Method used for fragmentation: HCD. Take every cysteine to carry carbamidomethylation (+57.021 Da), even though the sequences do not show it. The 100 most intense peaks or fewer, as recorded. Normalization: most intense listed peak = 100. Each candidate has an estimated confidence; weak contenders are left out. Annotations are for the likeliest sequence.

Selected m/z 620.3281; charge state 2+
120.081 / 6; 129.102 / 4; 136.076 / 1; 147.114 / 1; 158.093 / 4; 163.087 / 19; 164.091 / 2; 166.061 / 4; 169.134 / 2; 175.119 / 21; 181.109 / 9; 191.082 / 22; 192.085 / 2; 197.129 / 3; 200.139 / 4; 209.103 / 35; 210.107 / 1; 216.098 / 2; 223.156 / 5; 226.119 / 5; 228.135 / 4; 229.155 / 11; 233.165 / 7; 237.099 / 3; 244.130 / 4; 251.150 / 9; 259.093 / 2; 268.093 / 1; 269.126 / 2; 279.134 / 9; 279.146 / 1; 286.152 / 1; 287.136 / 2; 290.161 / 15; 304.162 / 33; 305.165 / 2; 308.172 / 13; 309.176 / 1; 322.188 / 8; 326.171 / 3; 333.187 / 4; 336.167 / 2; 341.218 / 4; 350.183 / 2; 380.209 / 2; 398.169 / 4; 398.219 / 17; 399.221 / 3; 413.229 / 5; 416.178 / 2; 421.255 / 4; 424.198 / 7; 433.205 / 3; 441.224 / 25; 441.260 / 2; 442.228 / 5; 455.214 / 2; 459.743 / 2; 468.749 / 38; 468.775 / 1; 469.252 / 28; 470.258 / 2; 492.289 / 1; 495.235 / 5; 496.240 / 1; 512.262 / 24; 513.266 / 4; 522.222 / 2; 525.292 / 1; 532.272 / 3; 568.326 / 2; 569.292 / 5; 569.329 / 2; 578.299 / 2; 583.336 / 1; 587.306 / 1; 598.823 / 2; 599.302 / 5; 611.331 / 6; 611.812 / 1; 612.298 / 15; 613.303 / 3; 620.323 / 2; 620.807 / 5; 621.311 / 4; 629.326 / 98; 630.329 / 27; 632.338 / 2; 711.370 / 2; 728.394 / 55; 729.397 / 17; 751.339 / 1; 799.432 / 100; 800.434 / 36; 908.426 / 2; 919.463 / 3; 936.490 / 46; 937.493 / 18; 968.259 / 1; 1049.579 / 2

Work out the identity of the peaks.
imm. F	120.08
y_1-NH3	158.09
a_1	163.09
a_1 iso1	164.09
internal VP-CO	169.13
y_1	175.12
internal HA-CO	181.11
b_1	191.08
b_1 iso1	192.09
internal VP	197.13
internal HA	209.10
internal HA iso1	210.11
internal IH-CO	223.16
internal IH	251.15
internal EE	259.09
b_2-H2O	286.15
y_2-NH3	287.14
internal HAV	308.17
internal HAV iso1	309.18
internal IHA	322.19
internal PVE	326.17
a_3	413.23
y_3-NH3	416.18
internal IHAV	421.26
y_3	433.21
b_3	441.22
b_3 iso1	442.23
internal PVEE	455.21
b_8-H2O^2+	459.74
b_8^2+	468.75
b_8^2+ iso1	469.25
b_4	512.26
b_4 iso1	513.27
y_9^2+	525.29
y_4	532.27
a_5	583.34
b_5	611.33
precursor-NH3^2+	611.81
y_5-NH3	612.30
y_5-NH3 iso1	613.30
y_5	629.33
y_5 iso1	630.33
y_6-NH3	711.37
y_6	728.39
y_6 iso1	729.40
y_7	799.43
y_7 iso1	800.43
y_8-NH3	919.46
b_8	936.49
b_8 iso1	937.49
y_9	1049.58

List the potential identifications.
* [Carbamyl]-FIHAVPVEER (confidence 0.99)

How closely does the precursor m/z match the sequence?
With a calculated m/z of 620.3277, the error comes to +0.7 ppm.

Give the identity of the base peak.
Ion y_7 is the peak at m/z 799.432: the last 7 residues (AVPVEER), charge 1+.

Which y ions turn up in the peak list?
y1, y3, y4, y5, y6, y7 and y9.